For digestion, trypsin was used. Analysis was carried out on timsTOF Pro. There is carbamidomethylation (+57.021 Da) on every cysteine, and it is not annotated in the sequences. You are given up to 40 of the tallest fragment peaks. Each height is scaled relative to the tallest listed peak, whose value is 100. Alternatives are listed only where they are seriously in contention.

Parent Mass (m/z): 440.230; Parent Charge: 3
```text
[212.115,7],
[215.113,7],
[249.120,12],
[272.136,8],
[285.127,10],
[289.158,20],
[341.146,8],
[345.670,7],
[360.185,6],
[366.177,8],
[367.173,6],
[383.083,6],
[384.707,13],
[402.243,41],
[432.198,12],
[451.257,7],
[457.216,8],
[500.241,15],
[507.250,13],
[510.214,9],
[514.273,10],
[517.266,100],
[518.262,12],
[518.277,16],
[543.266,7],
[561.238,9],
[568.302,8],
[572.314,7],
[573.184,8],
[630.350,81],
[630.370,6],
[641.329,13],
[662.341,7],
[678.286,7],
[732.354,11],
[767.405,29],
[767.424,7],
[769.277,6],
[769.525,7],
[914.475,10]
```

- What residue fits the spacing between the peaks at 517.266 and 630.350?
  Delta = 113.084; match: leucine or isoleucine (L/I) (residue mass 113.084).

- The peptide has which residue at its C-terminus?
  Arginine, R.

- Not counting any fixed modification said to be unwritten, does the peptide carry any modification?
  No modifications to list.

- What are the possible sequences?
  - KEFFHIDIGGR (prob. 99%)

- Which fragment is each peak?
  215.11	y2-NH3
272.14	y3-NH3
289.16	y3
402.24	y4
432.20	int(FFH)
500.24	y5-NH3
507.25	b8-NH3^2
517.27	y5
561.24	int(EFFH)
630.35	y6
767.41	y7
914.48	y8

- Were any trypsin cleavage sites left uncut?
  Missed cleavages: 1; C-terminal to K1.